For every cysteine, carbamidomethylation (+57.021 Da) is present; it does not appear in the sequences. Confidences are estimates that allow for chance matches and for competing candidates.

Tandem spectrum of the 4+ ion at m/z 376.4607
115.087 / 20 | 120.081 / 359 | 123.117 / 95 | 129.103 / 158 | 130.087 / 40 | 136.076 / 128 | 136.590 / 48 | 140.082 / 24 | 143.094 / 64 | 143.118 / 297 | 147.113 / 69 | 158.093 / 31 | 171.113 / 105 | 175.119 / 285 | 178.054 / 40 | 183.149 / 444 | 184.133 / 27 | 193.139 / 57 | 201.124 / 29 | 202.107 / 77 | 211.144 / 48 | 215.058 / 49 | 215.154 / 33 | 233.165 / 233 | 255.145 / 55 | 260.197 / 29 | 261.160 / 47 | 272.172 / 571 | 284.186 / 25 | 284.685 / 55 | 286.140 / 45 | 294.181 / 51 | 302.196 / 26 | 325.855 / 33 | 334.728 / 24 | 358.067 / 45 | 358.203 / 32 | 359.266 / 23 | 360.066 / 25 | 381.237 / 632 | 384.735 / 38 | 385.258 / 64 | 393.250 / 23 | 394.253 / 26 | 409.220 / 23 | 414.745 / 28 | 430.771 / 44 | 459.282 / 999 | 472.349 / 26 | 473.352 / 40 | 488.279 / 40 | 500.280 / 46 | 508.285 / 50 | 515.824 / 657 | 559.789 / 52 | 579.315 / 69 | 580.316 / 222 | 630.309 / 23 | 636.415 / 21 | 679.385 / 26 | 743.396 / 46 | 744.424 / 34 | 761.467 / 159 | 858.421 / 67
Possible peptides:
1. FIDKKEEIDLPR 90%
PTMs: none
Theoretical neutral mass: 1501.8140 Da
Matched intensity: 25%
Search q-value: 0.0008
Protein match: Uncharacterized protein (Esi_0073_0139, D7G6E5)
Position in protein: 160-171
Measured neutral mass: 1501.814 Da
Peaks accounted for: Imm-F at 120.081 | y2^2 at 136.590 | y1-NH3 at 158.093 | y1 at 175.119 | a2 at 233.165 | y2-NH3 at 255.145 | b2 at 261.160 | y2 at 272.172 | y3 at 385.258 | y4 at 500.280 | b9^2 at 559.789

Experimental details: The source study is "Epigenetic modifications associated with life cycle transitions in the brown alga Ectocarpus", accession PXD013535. The sample is from Ectocarpus siliculosus. Sample conditions: strain: Ec32; material: histones from isolated nuclei; extract: acid-extracted histones, SDS-PAGE gel band, protease digest. Enzymatic digestion was performed using trypsin. The peptide ions were fragmented by HCD; the mass spectrometer was Q Exactive HF-X.